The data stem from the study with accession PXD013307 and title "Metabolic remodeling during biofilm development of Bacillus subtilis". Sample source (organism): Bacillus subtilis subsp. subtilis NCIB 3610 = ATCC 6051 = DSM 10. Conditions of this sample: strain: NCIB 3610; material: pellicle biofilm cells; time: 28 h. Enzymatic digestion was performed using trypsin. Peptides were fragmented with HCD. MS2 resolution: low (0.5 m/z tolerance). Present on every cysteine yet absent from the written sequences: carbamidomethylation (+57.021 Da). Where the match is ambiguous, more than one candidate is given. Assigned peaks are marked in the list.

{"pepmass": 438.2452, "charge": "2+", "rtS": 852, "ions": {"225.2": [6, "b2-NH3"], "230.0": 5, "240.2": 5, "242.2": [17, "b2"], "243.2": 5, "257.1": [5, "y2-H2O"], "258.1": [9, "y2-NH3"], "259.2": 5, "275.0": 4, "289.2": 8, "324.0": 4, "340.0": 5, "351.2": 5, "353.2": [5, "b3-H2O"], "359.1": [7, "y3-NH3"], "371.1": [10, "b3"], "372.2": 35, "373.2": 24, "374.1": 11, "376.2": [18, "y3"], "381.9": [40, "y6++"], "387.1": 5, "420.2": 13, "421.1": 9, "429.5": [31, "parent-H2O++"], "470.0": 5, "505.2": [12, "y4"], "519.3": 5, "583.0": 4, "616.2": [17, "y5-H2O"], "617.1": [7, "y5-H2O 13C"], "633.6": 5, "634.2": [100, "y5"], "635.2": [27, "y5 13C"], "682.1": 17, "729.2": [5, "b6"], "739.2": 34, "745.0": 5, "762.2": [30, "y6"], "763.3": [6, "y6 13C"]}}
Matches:
- LKEETQK (99%)
Elemental formula: C37H66N10O14
Theoretical neutral mass: 874.4760 Da
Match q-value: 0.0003
Protein's organism: Bacillus subtilis
Residues the ladder does not order: T5-Q6